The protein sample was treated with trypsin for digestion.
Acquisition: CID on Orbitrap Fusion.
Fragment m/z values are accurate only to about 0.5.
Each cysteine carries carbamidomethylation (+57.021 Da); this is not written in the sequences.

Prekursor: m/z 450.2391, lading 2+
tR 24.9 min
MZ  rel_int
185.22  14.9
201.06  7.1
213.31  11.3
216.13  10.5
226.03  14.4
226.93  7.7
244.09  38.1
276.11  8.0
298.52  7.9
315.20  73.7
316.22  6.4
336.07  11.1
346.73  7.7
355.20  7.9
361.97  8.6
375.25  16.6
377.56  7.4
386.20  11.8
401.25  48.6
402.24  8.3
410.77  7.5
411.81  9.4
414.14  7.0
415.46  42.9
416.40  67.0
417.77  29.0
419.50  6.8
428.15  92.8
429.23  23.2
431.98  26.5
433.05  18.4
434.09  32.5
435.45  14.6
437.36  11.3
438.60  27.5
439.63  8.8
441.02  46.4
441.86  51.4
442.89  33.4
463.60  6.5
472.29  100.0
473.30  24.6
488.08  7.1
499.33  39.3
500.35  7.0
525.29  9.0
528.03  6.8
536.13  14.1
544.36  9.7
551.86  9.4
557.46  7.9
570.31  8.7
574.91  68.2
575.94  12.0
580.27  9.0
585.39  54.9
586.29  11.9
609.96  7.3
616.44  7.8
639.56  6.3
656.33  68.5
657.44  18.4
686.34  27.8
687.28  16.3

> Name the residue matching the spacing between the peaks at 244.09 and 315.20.
Observed difference: 71.11. Matching residue: alanine (A). Residue mass: 71.04.

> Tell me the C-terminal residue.
R = arginine.

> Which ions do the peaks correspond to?
401.25,y3 +PER
472.29,y4 +A
585.39,y5 +L
656.33,y6 +A
244.09,b2 +NE
315.20,b3 +A
428.15,b4 +L
499.33,b5 +A
226.03,b2-H2O
216.13,a2
441.02,parent-H2O²⁺
402.24,y3 isotope
429.23,b4 isotope
473.30,y4 isotope
500.35,b5 isotope
586.29,y5 isotope
657.44,y6 isotope

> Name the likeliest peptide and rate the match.
* NEALAPER (98%)

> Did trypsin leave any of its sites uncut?
Missed cleavages: none.